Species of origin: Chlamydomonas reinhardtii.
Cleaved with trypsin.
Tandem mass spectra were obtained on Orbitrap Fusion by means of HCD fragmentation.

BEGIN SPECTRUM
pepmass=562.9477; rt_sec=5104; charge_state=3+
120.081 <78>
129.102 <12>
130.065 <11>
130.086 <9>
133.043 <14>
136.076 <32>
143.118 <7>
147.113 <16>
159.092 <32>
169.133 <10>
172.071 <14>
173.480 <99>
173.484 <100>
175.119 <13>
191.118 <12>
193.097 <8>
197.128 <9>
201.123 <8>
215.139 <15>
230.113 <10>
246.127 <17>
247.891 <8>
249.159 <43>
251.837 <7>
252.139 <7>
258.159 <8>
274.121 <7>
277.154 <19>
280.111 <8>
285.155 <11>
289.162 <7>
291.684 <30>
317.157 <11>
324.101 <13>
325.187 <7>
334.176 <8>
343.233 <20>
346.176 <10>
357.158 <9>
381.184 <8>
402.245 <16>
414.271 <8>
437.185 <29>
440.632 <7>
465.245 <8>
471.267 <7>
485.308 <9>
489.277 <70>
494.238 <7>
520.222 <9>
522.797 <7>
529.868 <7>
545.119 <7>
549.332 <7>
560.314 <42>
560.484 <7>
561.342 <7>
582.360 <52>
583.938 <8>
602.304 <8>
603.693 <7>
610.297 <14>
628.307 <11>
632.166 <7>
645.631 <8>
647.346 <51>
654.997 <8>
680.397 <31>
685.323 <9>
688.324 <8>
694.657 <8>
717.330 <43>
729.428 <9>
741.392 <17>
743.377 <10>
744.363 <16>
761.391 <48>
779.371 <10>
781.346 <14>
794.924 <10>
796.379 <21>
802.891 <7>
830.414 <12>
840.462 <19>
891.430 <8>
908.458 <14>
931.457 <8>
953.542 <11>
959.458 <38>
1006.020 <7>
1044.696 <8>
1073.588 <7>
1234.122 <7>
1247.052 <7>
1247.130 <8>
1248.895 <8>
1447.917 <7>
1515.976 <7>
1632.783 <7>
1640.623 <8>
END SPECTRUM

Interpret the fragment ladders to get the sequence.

A neutral mass of 1685.821 Da follows from the precursor at m/z 562.9477 with charge 3+.

y ladder from the C-terminus, baseline water + proton = 19.018:
y1 175.119: +156.101 = R
y2 289.162: +114.043 = N
y3 402.245: +113.083 = L/I
y4 489.277: +87.032 = S
y5 560.314: +71.037 = A
y6 647.346: +87.032 = S
y7 761.391: +114.045 = N
y8 908.458: +147.067 = F
Subtract the last y ion from the whole peptide (MH+): 778.37 = an unassigned stretch

The b ladder begins at 1.007 (a proton) and is read from the N-terminus:
b2 277.154: +276.147 = a gap that may be L/I + Y (this step gives no order)
b3 437.185: +160.031 = C(+57.02)
b? 779.371: +342.186 = a gap that may be R + W (this step gives no order)

Partial sequence: [gap 276.147]C[Carbamidomethyl][gap 342.186]FNSASLNR. Mass does not tell L from I, so L stands for either.

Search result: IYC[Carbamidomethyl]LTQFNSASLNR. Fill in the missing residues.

276.147: IY, 276.147 by calculation
342.186: LTQ, 342.190 by calculation
Total: 1685.820 Da calculated, 1685.821 Da from the precursor.

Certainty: 99%
Ions assigned: 175.119 y1, 289.162 y2, 402.245 y3, 489.277 y4, 560.314 y5, 647.346 y6, 761.391 y7, 908.458 y8, 277.154 b2, 437.185 b3, 779.371 b6, 471.267 y4-H2O, 743.377 y7-H2O, 744.363 y7-NH3, 891.430 y8-NH3, 249.159 a2, 120.081 imm. F, 133.043 imm. C(cam), 136.076 imm. Y